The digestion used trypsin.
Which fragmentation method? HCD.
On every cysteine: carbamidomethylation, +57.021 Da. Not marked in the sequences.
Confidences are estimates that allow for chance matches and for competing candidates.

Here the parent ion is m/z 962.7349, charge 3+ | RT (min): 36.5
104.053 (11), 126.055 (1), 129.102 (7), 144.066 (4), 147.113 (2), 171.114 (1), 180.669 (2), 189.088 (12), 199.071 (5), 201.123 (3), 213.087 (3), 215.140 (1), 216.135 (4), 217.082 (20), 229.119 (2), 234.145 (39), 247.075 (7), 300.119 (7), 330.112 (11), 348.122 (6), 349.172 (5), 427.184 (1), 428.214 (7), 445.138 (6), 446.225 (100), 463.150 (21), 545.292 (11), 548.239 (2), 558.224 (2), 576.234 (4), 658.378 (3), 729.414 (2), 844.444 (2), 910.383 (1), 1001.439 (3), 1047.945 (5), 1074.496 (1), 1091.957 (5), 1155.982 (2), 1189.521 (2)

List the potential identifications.
DTMDLESSSSEEEKEDDDDALVPDSK - 99%

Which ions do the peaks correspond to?
147.11 [y1] | 234.15 [y2] | 349.17 [y3] | 446.23 [y4] | 545.29 [y5] | 658.38 [y6] | 729.41 [y7] | 844.44 [y8] | 1074.50 [y10] | 1189.52 [y11] | 1047.95 [y19^2] | 1155.98 [y21^2] | 217.08 [b2] | 348.12 [b3] | 463.15 [b4] | 576.23 [b5] | 129.10 [y1-18] | 216.14 [y2-18] | 428.21 [y4-18] | 199.07 [b2-18] | 330.11 [b3-18] | 445.14 [b4-18] | 558.22 [b5-18] | 189.09 [a2] | 548.24 [a5] | 201.12 [int. DL-28] | 213.09 [int. PD] | 229.12 [int. DL] | 247.08 [int. MD] | 300.12 [int. PDS] | 104.05 [Imm-M]

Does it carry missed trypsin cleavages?
The chain stayed uncut after K14, which makes 1.

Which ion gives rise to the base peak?
The annotation at m/z 446.225 is y4, which stands for the last 4 residues (PDSK), charge 1+.

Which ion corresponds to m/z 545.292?
For m/z 545.292, the assignment is y5: the last 5 residues (VPDSK), charge 1+.